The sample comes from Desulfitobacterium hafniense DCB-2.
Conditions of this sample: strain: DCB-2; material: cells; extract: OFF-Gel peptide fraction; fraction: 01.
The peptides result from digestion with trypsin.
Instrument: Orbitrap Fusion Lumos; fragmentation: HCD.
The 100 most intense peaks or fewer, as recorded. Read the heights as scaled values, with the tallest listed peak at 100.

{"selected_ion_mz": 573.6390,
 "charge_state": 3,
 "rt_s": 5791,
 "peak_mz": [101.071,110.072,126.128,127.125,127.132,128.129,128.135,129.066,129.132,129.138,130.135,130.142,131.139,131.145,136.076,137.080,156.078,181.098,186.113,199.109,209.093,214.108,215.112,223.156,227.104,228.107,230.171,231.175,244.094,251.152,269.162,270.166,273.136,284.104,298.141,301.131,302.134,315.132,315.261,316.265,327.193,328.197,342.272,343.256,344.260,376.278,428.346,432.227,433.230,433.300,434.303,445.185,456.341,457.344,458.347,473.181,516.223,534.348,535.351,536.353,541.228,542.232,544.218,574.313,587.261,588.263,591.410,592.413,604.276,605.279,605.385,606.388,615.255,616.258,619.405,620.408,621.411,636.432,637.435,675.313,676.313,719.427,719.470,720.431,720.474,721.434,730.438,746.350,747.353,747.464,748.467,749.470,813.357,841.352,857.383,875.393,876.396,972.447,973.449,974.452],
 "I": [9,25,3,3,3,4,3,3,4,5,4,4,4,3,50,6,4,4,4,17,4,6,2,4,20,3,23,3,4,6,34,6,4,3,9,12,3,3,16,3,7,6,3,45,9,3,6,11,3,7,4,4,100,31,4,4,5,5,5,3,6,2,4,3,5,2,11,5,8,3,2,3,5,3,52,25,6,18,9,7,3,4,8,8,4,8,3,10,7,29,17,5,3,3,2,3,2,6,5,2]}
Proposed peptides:
1) [TMT6plex]-ILYQPEAAGDYHL	confident, 99%
Chemical formula: C77[13C]4H120N17[15N]O23
Calculated monoisotopic mass: 1717.8878 Da
Protein: GreA/GreB family elongation factor (Dhaf_4883, B8G0E1)
Measured neutral mass: 1717.895 Da
Peak annotations: 456.341 [b2] | 619.405 [b3] | 136.076 [immonium Y] | 343.256 [b1] | 269.162 [y2] | 457.344 [b2 13C] | 747.464 [b4] | 620.408 [b3 13C] | 110.072 [immonium H] | 230.171 [whole tag] | 227.104 [internal PE] | 199.109 [internal PE-CO] | 748.467 [b4 13C] | 315.261 [a1] | 301.131 [internal YH] | 591.410 [a3] | 432.227 [y3] | 746.350 [y7] | 298.141 [internal PEA] | 344.260 [b1 13C] | 101.071 [immonium Q] | 719.470 [a4] | 604.276 [y5] | 747.353 [y7 13C] | 675.313 [y6] | 541.228 [internal PEAAGD] | 428.346 [a2] | 251.152 [y2-H2O] | 972.447 [y9] | 270.166 [y2 13C] | 137.080 [immonium Y 13C] | 621.411 [b3 13C2] | 749.470 [b4 13C2] | 129.138 [tag reporter] | 592.413 [a3 13C] | 973.449 [y9 13C] | 458.347 [b2 13C2] | 130.142 [tag reporter] | 129.132 [tag reporter] | 720.474 [a4 13C] | 131.139 [tag reporter] | 128.129 [tag reporter] | 244.094 [internal AGD] | 273.136 [internal YH-CO] | 473.181 [internal GDYH] | 130.135 [tag reporter] | 209.093 [internal PE-H2O] | 315.132 [internal AAGD] | 128.135 [tag reporter] | 676.313 [y6 13C] | 605.279 [y5 13C] | 433.230 [y3 13C] | 875.393 [y8] | 127.132 [tag reporter] | 131.145 [tag reporter] | 129.066 [internal AG] | 316.265 [a1 13C] | 231.175 [whole tag 13C] | 302.134 [internal YH 13C] | 126.128 [tag reporter] | 228.107 [internal PE 13C] | 127.125 [tag reporter] | 730.438 [b4-NH3] | 876.396 [y8 13C] | 974.452 [y9 13C2] | 542.232 [internal PEAAGD 13C] | 857.383 [y8-H2O]